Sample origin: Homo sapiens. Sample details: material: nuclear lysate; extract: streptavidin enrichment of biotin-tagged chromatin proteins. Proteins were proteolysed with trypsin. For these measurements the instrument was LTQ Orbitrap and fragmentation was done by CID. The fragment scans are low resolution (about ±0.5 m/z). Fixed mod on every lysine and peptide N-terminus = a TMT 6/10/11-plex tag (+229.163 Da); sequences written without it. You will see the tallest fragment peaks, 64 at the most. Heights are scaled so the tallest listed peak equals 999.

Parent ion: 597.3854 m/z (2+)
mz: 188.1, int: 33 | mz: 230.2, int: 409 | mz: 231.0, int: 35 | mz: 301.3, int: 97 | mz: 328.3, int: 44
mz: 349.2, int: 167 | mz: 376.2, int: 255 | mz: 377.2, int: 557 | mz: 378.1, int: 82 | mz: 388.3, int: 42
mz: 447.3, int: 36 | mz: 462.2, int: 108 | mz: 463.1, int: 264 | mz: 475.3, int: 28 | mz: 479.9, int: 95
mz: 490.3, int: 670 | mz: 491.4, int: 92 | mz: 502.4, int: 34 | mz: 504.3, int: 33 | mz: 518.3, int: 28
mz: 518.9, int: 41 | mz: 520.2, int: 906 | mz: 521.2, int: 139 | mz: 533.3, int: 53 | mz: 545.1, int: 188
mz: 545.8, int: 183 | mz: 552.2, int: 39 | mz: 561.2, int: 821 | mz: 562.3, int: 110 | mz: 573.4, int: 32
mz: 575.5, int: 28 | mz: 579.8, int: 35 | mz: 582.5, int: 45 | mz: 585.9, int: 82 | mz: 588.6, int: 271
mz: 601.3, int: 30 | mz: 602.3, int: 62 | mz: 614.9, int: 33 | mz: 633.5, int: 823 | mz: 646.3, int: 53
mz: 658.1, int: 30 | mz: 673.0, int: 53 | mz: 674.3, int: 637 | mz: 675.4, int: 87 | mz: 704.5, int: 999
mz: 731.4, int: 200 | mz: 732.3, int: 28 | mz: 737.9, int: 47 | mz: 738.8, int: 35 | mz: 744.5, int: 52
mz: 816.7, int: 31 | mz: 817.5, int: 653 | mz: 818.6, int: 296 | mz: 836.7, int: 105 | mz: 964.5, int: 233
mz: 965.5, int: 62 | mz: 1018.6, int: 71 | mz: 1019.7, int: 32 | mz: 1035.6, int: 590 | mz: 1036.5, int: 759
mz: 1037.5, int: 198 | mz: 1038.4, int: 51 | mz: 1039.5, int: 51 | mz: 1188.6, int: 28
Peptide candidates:
1. FLALGSK - 60%
2. FIALGSK - 40%
These differ only by I and L, which have the same mass.
Precursor neutral mass: 1192.756 Da
Ion assignments for the first candidate:
- 349.2: a1
- 376.2: y1
- 377.2: b1
- 378.1: b1 iso1
- 462.2: a2
- 463.1: y2
- 490.3: b2
- 491.4: b2 iso1
- 520.2: y3
- 521.2: y3 iso1
- 533.3: a3
- 561.2: b3
- 562.3: b3 iso1
- 588.6: prec-18^2+
- 633.5: y4
- 646.3: a4
- 674.3: b4
- 675.4: b4 iso1
- 704.5: y5
- 731.4: b5
- 732.3: b5 iso1
- 817.5: y6
- 818.6: y6 iso1